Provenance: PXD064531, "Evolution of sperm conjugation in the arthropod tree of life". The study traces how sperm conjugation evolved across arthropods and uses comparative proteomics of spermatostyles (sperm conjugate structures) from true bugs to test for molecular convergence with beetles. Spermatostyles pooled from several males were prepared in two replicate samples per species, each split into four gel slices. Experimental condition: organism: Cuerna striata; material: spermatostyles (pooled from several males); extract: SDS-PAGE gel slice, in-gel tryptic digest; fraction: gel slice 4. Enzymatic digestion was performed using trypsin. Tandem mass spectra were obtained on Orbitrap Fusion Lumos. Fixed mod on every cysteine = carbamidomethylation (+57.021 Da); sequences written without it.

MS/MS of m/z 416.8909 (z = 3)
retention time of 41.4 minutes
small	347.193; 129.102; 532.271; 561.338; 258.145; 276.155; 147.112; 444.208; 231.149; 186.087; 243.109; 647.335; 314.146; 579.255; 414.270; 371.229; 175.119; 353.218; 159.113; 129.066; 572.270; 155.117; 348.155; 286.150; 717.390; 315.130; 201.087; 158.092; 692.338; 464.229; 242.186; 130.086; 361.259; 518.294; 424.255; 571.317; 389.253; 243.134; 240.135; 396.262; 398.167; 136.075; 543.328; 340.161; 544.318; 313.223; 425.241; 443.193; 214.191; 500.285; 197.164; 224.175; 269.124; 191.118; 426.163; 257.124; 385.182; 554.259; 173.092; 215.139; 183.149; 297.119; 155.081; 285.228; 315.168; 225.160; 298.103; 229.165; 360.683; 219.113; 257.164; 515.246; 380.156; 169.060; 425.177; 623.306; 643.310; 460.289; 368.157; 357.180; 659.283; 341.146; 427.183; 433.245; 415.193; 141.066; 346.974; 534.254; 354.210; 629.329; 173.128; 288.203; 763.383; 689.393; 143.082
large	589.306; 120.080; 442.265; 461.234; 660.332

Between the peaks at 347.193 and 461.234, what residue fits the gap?
Gap: 114.041 | Match: asparagine (N) | Residue mass: 114.043

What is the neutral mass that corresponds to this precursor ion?
M = (m/z − 1.00728) × 3 = 1247.651 Da.

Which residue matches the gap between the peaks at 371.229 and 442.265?
The spacing comes out at 71.036. That corresponds to alanine (A), residue mass 71.037.

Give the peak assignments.
- y1+ +K, 147.112
- y2+ +E, 276.155
- y3+ +A, 347.193
- y4+ +N, 461.234
- y5+ +A, 532.271
- y7+ +AG, 660.332
- b2+ +KL, 242.186
- b3+ +E, 371.229
- b4+ +A, 442.265
- b7+ +FAG, 717.390
- y1-H2O+, 129.102
- y1-NH3+, 130.086
- y2-H2O+, 258.145
- y4-NH3+, 444.208
- y5-NH3+, 515.246
- y6-NH3+, 572.270
- y7-NH3+, 643.310
- b2-H2O+, 224.175
- b2-NH3+, 225.160
- b3-H2O+, 353.218
- b4-H2O+, 424.255
- b4-NH3+, 425.241
- b5-H2O+, 571.317
- a2+, 214.191
- a4+, 414.270
- a7+, 689.393
- internal-AG, 129.066
- internal-AN-CO, 158.092
- internal-EA-CO, 173.092
- internal-AN, 186.087
- internal-AF-CO, 191.118
- internal-EA, 201.087
- internal-LE-CO, 215.139
- internal-AF, 219.113
- internal-GAN, 243.109
- internal-LE, 243.134
- internal-ANA, 257.124
- internal-NAE-H2O, 297.119
- internal-AGAN, 314.146
- internal-NAE, 315.130
- internal-EAF, 348.155
- imm. F, 120.080

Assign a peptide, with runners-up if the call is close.
1. KLEAFAGANAEK (confidence 99%)